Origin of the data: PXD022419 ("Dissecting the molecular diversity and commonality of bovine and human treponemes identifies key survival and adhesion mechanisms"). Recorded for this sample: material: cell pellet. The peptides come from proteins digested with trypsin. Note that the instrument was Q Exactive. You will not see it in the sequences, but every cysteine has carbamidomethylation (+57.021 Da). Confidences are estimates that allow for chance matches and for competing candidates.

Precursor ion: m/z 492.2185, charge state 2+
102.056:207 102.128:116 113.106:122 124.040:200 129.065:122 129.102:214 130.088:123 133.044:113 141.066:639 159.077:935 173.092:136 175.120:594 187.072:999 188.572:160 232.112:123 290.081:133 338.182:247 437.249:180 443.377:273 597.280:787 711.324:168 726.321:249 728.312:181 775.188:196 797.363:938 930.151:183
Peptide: GEAECVYR
Est. probability: 99%
Other contenders: none
Modified residues: only the fixed ones
Formula: C40H62N12O15S
Calculated mass: 982.4178 Da
Precursor mass error: +4.7 ppm
Intensity explained: 65%
Source protein: BIG2 domain-containing protein (HMPREF9195_01118, A0AA87TEW6)
Residues: 514-521
Peaks accounted for: 187.072: b(2)+, 797.363: y(6)+, 159.077: a(2)+, 597.280: y(4)+, 175.120: y(1)+, 726.321: y(5)+, 338.182: y(2)+, 102.056: imm. E, 437.249: y(3)+, 290.081: int(EC), 133.044: imm. C(cam)